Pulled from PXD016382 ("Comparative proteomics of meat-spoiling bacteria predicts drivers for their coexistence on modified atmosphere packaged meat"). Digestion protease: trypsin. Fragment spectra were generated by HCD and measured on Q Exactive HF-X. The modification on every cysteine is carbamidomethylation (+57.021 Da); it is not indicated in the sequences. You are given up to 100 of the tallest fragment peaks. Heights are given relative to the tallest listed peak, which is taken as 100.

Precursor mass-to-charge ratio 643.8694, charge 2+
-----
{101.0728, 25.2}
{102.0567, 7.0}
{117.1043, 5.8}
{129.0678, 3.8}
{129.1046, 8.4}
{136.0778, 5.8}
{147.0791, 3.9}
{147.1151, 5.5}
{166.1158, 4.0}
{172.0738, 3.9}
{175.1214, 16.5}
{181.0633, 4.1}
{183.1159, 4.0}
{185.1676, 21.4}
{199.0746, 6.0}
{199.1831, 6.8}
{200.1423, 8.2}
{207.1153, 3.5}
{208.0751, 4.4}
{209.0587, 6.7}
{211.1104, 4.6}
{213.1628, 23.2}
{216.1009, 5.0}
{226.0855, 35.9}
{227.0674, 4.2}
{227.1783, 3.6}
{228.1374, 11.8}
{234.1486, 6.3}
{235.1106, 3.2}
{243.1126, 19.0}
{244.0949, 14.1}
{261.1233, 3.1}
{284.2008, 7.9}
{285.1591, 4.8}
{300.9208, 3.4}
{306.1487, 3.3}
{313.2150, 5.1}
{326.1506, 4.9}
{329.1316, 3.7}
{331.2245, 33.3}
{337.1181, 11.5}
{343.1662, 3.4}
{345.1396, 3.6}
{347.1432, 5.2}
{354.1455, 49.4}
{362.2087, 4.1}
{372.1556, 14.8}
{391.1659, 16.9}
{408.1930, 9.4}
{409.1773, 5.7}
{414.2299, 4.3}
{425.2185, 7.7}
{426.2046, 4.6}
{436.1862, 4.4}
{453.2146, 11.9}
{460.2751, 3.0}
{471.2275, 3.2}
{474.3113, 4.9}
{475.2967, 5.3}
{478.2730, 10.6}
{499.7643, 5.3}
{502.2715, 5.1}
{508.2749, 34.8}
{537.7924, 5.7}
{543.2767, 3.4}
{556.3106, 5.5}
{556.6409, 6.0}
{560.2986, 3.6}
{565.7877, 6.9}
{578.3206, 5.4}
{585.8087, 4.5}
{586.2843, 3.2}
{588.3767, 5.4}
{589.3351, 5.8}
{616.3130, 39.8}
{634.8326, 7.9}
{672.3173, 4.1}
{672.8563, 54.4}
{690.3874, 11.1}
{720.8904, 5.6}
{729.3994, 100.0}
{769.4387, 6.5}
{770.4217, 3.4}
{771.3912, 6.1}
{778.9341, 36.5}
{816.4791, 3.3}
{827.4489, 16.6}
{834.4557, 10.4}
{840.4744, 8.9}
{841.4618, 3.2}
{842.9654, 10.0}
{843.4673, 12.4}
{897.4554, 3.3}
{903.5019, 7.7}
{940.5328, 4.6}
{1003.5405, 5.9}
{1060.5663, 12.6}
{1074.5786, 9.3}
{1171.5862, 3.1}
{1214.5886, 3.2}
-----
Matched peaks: 129.1046 (y1-18); 136.0778 (imm(Y)); 147.1151 (y1); 185.1676 (a2); 213.1628 (b2); 234.1486 (y2); 284.2008 (b3); 478.2730 (y4); 502.2715 (y8^2); 537.7924 (y9^2); 769.4387 (y6); 840.4744 (y7); 1003.5405 (y8); 1074.5786 (y9)
Shortlist:
1) VLAYAYKPFSK | fairly high, 90%
Formula: C64H95N13O15; Calculated monoisotopic mass: 1285.7071 Da; Mass error: +13.3 ppm; Share of listed intensity explained: 13%; Cleavages seen: 7 of 10; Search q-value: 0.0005; Neutral mass: 1285.724 Da; Residues whose order the peaks leave open: V1-L2, Y6-K7, P8-F9
Likely also present: VQDEDILIQSK, charge 2, m/z 644.35; its peaks: 228.1374 (b2); 343.1662 (b3); 362.2087 (y3); 475.2967 (y4); 588.3767 (y5); 1060.5663 (y9)